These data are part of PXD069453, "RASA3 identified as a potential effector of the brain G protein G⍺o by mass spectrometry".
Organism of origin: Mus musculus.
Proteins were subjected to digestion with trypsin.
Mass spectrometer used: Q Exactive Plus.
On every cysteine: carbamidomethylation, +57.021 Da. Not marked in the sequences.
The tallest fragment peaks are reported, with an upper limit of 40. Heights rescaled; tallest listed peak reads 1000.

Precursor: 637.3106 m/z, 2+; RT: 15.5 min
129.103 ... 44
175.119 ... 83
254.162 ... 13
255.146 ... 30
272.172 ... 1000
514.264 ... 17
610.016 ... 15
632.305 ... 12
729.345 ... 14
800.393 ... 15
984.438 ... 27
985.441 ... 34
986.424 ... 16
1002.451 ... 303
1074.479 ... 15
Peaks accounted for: y(1) = 175.119 | y(2)-18 = 254.162 | y(2)-17 = 255.146 | y(2) = 272.172 | b(5) = 514.264 | y(6) = 632.305 | b(7) = 729.345 | b(8) = 800.393 | b(10)-18 = 984.438 | b(10) = 1002.451 | y(10) = 1074.479
Candidate: KAGQEQSASDPR
Conf.: 99%
Close rivals: n/a
Monoisotopic mass: 1272.6058 Da
Cleavages seen: 7 of 11
Organism: Mus musculus
Observed mass: 1272.607 Da
Order not shown by the fragments: K1-A2, G3-E5, S9-D10